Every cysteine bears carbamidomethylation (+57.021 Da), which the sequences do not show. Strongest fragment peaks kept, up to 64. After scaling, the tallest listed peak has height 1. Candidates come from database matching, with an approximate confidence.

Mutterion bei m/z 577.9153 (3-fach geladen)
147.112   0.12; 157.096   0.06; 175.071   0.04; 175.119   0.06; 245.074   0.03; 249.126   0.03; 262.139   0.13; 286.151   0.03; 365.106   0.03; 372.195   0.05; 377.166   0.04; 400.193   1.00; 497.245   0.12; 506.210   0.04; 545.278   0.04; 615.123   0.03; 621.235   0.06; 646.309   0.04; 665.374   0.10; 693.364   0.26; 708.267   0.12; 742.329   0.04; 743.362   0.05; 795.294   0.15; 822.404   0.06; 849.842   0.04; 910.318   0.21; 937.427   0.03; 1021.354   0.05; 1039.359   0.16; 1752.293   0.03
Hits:
#1 RENPPVEDSSDEDDK 99%
Chemical formula: C68H106N20O33
Mass error: +0.6 ppm
Intensity explained: 87%
Cleavages seen: 12 of 14
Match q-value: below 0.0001
Protein: Dolichyl-diphosphooligosaccharide--protein glycosyltransferase subunit STT3B (STT3B, Q8TCJ2)
Residues: 490-504
Observed mass: 1730.724 Da
Order taken from the database: R1-E2, P5-V6
Peak identities:
ion	m/z
y1	147.112
y2	262.139
y3	377.166
y4	506.210
y5	621.235
y6	708.267
y7	795.294
y8	910.318
y9	1039.359
b2	286.151
b3	400.193
b4	497.245
b4²⁺	249.126
b6	693.364
b7	822.404
b8	937.427
y9-H2O	1021.354
a3	372.195
a6	665.374
int SS	175.071
int ED	245.074

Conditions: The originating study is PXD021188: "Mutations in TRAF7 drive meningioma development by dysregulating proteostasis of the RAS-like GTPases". The biological source of the sample is Homo sapiens. Digestion protease: trypsin. Acquisition was done on Q Exactive HF.